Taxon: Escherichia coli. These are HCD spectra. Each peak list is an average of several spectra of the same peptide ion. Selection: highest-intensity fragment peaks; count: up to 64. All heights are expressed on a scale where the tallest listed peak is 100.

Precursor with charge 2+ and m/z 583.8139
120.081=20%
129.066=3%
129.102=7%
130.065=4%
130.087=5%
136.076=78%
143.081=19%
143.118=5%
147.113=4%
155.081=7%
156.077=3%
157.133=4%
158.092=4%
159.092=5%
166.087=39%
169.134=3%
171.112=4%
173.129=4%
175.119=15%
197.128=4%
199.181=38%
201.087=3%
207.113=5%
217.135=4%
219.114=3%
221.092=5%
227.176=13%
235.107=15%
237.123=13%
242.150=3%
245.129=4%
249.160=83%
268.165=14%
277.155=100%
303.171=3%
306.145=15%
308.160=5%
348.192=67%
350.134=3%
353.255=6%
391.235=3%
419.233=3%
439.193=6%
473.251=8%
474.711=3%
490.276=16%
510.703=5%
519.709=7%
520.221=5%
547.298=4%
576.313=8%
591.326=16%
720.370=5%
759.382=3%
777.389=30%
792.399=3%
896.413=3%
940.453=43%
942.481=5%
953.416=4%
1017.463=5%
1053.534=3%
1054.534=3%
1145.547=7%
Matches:
#1 LLYGETPFAR, probability 99%
Matched intensity: 36% | Backbone bonds with an ion: 7 of 9 | From protein: HTH-type transcriptional regulator YqhC (yqhC, Q46855) | Protein positions: 52-61 | Species: Escherichia coli
Annotation: y1 = 175.119, y4 = 490.276, y5 = 591.326, y6 = 720.370, y7 = 777.389, y8 = 940.453, y9 = 1053.534, b2 = 227.176, y1-NH3 = 158.092, y4-NH3 = 473.251, y7-H2O = 759.382, a2 = 199.181, int YGE = 350.134, imm. F = 120.081, imm. Y = 136.076, y9 13C = 1054.534